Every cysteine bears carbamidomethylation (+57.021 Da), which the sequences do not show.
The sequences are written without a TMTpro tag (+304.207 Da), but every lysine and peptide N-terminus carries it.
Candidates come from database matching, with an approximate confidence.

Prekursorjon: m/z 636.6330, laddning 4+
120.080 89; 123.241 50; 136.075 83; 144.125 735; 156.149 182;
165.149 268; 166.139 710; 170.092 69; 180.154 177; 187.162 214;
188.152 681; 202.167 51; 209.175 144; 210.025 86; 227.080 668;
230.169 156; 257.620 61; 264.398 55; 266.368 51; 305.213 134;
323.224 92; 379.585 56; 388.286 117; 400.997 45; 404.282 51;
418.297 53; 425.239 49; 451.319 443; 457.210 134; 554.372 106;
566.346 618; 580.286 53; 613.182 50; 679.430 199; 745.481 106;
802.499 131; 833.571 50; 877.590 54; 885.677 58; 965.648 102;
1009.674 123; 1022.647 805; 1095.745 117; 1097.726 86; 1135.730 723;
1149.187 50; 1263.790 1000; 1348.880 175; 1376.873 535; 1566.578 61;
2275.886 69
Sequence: VADKIQLINNM(ox)LDK
Confidence: confident
Other contenders: none
Monoisotopic mass: 2542.4974 Da
Error: +2.1 ppm
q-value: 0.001
Protein match: Phosphoglycerate kinase 1 (Pgk1, P16617)
Residues whose order the peaks leave open: A2-K4, N10-M11
Marked peaks:
305.213 intact tag
404.282 b1
451.319 y1
566.346 y2
679.430 y3
745.481 b8++
802.499 b9++
1022.647 b4
1135.730 b5
1263.790 b6
1348.880 a7
1376.873 b7

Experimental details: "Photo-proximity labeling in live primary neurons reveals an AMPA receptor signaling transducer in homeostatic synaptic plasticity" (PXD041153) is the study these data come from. The sample was sourced from Rattus norvegicus. Sample conditions: material: primary neurons. The sample was digested using trypsin. Spectrometer: Orbitrap Exploris 480. Peaks come from MaxQuant's processed lists, in which most multiply charged fragments are given as 1+.